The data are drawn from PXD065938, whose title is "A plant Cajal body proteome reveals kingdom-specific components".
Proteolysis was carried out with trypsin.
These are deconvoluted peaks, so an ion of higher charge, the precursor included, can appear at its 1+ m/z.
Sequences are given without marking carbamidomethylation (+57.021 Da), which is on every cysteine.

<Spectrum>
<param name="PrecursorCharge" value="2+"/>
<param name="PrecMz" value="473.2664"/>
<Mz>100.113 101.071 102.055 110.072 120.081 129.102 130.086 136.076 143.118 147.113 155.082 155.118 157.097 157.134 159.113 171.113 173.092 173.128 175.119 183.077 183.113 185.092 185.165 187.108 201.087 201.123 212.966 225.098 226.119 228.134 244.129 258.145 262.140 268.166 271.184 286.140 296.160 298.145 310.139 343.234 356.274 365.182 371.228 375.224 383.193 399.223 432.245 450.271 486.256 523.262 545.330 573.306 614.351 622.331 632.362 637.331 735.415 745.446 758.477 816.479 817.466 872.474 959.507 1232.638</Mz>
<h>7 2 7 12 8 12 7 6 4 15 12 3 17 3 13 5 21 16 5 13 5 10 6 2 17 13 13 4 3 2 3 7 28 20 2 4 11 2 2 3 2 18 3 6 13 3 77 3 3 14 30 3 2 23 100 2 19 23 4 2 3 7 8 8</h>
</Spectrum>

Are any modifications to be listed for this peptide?
None to report.

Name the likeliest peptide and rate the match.
EAISIGLDK 99%

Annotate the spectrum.
mz,ion
102.055,a1
129.102,y1-H2O
130.086,y1-NH3
143.118,internal IG-CO
147.113,y1
171.113,internal IG
173.092,a2
173.128,internal IS-CO
183.077,b2-H2O
183.113,internal IS-H2O
201.087,b2
201.123,internal IS
244.129,y2-H2O
258.145,internal SIG
262.140,y2
286.140,internal GLD
296.160,b3-H2O
371.228,internal ISIG
375.224,y3
383.193,b4-H2O
399.223,internal IGLD
432.245,y4
545.330,y5
614.351,y6-H2O
632.362,y6
745.446,y7
816.479,y8

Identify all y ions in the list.
y1, y2, y3, y4, y5, y6, y7 and y8.

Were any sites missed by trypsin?
Missed cleavages: none.